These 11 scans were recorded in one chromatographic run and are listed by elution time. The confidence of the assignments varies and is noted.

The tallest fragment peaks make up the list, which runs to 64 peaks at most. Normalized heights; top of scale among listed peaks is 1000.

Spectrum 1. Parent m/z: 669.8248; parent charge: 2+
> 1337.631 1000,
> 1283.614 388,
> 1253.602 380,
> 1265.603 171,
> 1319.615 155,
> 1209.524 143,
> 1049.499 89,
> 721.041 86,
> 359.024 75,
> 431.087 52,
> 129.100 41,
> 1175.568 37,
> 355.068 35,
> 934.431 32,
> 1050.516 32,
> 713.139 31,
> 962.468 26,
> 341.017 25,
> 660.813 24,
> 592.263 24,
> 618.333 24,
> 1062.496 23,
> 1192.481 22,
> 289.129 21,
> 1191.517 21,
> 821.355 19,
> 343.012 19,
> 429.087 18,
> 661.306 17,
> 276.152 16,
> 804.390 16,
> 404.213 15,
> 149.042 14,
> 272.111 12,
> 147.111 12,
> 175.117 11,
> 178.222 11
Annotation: 147.111 is y1, 276.152 is y2, 404.213 is y3, 618.333 is y5, 804.390 is y7, 962.468 is y9, 1049.499 is y10, 1209.524 is y11, 289.129 is b2, 934.431 is b9, 1191.517 is b11, 129.100 is y1-H2O
Best candidate: KC[Carbamidomethyl]SGTGETIQEK at M+1
Posterior probability: 90%
PTMs: carbamidomethylation on C2; Formula: C53H92N16O22S; Monoisotopic mass: 1336.6293 Da

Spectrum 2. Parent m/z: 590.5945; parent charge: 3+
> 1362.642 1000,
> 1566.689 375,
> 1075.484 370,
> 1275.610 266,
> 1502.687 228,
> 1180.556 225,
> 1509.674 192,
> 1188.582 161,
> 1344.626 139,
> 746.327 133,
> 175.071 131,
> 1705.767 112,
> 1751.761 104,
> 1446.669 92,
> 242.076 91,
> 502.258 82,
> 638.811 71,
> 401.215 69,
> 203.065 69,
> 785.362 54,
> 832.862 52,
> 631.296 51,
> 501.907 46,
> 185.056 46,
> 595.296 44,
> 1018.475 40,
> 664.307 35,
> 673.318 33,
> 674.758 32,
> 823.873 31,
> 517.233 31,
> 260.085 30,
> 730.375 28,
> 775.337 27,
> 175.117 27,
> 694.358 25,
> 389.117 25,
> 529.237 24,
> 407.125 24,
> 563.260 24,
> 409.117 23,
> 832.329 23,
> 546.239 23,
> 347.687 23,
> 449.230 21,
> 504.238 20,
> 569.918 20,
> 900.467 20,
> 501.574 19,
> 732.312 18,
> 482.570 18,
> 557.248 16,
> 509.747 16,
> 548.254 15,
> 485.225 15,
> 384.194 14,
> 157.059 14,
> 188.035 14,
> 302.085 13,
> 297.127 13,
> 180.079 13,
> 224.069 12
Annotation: 175.117 is y1, 401.215 is y3, 502.258 is y4, 631.296 is y5, 746.327 is y6, 1018.475 is y9, 509.747 is y9++, 1075.484 is y10, 1188.582 is y11, 1275.610 is y12, 1362.642 is y13, 1509.674 is y14, 1566.689 is y15, 203.065 is b2, 260.085 is b3, 407.125 is b4, 384.194 is y3-NH3, 485.225 is y4-NH3, 529.237 is y10-H2O++, 1344.626 is y13-H2O, 673.318 is y13-NH3++, 775.337 is y15-NH3++, 185.056 is b2-H2O, 242.076 is b3-H2O, 389.117 is b4-H2O, 175.071 is a2
Best candidate: DSGM[Oxidation]SSLGGSKDETPER at M+1
Posterior probability: 99%
PTMs: oxidation on M4; Formula: C68H113N21O32S; Monoisotopic mass: 1767.7581 Da

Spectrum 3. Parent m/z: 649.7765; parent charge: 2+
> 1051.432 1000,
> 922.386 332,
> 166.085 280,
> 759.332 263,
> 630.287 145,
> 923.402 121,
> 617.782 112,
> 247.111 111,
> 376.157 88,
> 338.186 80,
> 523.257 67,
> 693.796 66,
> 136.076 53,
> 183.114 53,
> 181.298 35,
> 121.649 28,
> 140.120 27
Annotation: 338.186 is y2, 630.287 is y4, 759.332 is y5, 922.386 is y6, 1051.432 is y7, 247.111 is b2, 376.157 is b3, 183.114 is b2-CH4SO, 136.076 is immonium Y
Best candidate: VM[Oxidation]EYEYEYR at M+1
Posterior probability: 99%
PTMs: oxidation on M2; Formula: C58H80N12O20S; Monoisotopic mass: 1296.5333 Da

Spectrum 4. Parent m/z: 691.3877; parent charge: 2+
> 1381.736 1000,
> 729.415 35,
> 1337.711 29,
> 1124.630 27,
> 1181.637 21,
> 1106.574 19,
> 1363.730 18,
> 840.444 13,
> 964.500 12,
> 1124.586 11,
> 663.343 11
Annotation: 729.415 is y7, 1124.630 is y11, 1181.637 is y12, 840.444 is y8-NH3
Best candidate: VTGPGIQPN[Deamidated]GVTIK
Posterior probability: 45%

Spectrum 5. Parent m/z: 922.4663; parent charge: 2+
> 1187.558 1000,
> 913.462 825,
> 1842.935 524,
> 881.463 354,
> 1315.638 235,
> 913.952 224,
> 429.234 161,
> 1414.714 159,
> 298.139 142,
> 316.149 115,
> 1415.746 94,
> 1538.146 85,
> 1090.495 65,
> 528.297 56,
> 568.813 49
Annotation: 1090.495 is y10, 1187.558 is y11, 1315.638 is y12, 1414.714 is y13, 316.149 is b3, 429.234 is b4, 528.297 is b5, 298.139 is b3-H2O, 913.462 is parent-NH3++
Best candidate: DSLIVQPTAANSELDNR at M+1
Posterior probability: 90%
PTMs: none; Formula: C76H127N23O30; Monoisotopic mass: 1841.9119 Da

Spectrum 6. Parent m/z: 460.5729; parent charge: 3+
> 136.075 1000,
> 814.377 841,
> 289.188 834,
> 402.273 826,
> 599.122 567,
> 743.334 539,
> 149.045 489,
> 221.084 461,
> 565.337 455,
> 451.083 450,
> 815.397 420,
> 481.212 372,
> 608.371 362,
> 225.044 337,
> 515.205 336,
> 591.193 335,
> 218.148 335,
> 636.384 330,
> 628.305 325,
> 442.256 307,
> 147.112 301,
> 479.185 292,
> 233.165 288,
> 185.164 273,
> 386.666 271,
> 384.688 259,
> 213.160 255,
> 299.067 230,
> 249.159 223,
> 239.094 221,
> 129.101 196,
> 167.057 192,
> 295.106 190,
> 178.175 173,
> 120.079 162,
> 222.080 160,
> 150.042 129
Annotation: 147.112 is y1, 218.148 is y2, 289.188 is y3, 402.273 is y4, 565.337 is y5, 636.384 is y6, 628.305 is b5, 743.334 is b6, 814.377 is b7, 129.101 is y1-H2O, 136.075 is immonium Y
Best candidate: YVHDLDAYLAAK at M+1
Posterior probability: 99%
PTMs: none; Formula: C64H95N15O19; Monoisotopic mass: 1377.6929 Da

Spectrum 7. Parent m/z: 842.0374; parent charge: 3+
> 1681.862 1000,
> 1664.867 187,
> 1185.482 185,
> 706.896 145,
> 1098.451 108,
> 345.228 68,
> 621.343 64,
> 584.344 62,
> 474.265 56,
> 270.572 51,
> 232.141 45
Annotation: 232.141 is y2, 345.228 is y3, 474.265 is y4, 621.343 is y5, 1098.451 is y9, 1185.482 is y10, 584.344 is b6
Best candidate: GKLN[Deamidated]GIQYSTEM[Oxidation]SSDDC[Carbamidomethyl]FELGR
Posterior probability: 90%
PTMs: deamidation on N4, oxidation on M12 and carbamidomethylation on C17; Formula: C104H162N28O41S2; Monoisotopic mass: 2523.0894 Da

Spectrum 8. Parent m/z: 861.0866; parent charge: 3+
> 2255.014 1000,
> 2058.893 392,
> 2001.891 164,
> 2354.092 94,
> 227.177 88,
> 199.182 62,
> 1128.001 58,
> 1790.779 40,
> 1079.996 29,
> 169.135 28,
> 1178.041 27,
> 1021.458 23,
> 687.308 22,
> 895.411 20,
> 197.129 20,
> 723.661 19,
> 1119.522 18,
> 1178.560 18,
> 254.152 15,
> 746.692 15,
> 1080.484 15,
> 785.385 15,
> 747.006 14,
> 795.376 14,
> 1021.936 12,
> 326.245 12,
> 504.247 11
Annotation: 504.247 is y5, 895.411 is y16++, 2001.891 is y18, 2058.893 is y19, 2255.014 is y21, 1128.001 is y21++, 2354.092 is y22, 227.177 is b2, 326.245 is b3, 1021.458 is y9-NH3, 1119.522 is y21-NH3++, 199.182 is a2, 169.135 is int(VP-CO), 197.129 is int(VP), 254.152 is int(PVG)
Best candidate: LIVPVGPDGGSQYMQQYDKDANGK at M+1
Posterior probability: 90%
PTMs: none; Formula: C112H174N30O38S; Monoisotopic mass: 2579.2326 Da

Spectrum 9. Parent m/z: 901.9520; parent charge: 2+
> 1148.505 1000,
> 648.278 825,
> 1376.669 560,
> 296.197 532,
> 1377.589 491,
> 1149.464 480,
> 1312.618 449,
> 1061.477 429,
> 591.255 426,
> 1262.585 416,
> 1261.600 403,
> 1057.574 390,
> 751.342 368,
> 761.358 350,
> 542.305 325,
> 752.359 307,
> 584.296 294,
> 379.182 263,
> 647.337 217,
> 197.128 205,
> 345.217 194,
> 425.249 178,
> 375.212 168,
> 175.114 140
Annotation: 379.182 is y3, 591.255 is y5, 648.278 is y6, 761.358 is y7, 1061.477 is y10, 1148.505 is y11, 1261.600 is y12, 1312.618 is y13-CH4SO, 197.128 is b2-H2O, 296.197 is b3-H2O
Best candidate: LTVLDLSDNALGPN[Deamidated]GM[Oxidation]R
Posterior probability: 90%
PTMs: deamidation on N14 and oxidation on M16; Formula: C75H127N21O28S; Monoisotopic mass: 1801.8880 Da

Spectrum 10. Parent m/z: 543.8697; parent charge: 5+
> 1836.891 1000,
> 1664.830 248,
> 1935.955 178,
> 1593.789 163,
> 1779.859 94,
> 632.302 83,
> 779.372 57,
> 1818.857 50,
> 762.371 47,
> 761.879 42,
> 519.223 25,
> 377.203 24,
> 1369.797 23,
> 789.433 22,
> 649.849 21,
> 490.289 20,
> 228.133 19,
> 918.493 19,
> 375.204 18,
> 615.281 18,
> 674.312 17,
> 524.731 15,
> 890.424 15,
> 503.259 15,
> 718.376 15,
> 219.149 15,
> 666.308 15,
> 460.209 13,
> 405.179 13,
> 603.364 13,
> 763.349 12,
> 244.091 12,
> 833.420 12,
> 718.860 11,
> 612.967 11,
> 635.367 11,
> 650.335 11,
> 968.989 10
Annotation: 377.203 is y3, 490.289 is y4, 603.364 is y5, 918.493 is y7, 649.849 is y10++, 718.376 is y11++, 761.879 is y12++, 1593.789 is y13, 1664.830 is y14, 1779.859 is y15, 890.424 is y15++, 1836.891 is y16, 612.967 is y16+++, 1935.955 is y17, 228.133 is b2, 375.204 is b3, 503.259 is b4, 632.302 is b5, 779.372 is b6, 1818.857 is y16-H2O, 615.281 is b5-NH3, 244.091 is int(GDA), 405.179 is int(FQE), 519.223 is int(NFQE)
Best candidate: INFQEFVGDAASHHDKEWLITEK at M+1
Posterior probability: 99%
PTMs: none; Formula: C123H180N32O38; Monoisotopic mass: 2713.3136 Da

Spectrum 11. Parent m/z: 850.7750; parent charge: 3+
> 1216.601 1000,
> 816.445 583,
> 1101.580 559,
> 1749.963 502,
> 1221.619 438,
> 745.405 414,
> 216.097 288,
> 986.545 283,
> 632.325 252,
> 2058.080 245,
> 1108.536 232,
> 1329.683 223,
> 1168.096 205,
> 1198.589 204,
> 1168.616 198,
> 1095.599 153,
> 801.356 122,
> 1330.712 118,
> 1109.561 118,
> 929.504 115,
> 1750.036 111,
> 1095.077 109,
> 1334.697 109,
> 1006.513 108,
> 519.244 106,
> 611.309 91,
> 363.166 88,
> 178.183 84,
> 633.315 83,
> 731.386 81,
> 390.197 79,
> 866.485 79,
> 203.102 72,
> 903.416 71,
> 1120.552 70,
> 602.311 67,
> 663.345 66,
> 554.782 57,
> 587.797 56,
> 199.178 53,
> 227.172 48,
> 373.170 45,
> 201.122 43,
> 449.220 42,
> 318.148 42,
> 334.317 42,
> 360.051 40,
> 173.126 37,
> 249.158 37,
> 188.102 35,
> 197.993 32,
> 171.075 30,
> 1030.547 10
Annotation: 390.197 is y3, 519.244 is y4, 632.325 is y5, 745.405 is y6, 816.445 is y7, 986.545 is y9, 1101.580 is y10, 1216.601 is y11, 1329.683 is y12, 1749.963 is y16, 1168.096 is y21++, 216.097 is b2, 363.166 is b3, 801.356 is b7, 1108.536 is b10, 554.782 is b10++, 1221.619 is b11, 611.309 is b11++, 1334.697 is b12, 373.170 is y3-NH3, 1198.589 is y11-H2O, 866.485 is y16-H2O++, 602.311 is b11-H2O++, 188.102 is a2
Best candidate: TNFEATHPPILIDN[Deamidated]GLAILENEK
Posterior probability: 99%
PTMs: deamidation on N14; Formula: C114H180N28O38; Monoisotopic mass: 2549.3013 Da

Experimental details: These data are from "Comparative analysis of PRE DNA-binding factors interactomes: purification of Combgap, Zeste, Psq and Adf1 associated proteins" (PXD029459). The specimen is from Drosophila melanogaster. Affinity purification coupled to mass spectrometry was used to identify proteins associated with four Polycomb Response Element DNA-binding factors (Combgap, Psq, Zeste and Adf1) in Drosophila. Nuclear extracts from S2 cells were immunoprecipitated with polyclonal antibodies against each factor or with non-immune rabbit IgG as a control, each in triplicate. Experimental condition: strain: S2 cells; material: nuclear extract; extract: immunoprecipitation eluate. For digestion, trypsin was used. Measured on Orbitrap Fusion Lumos.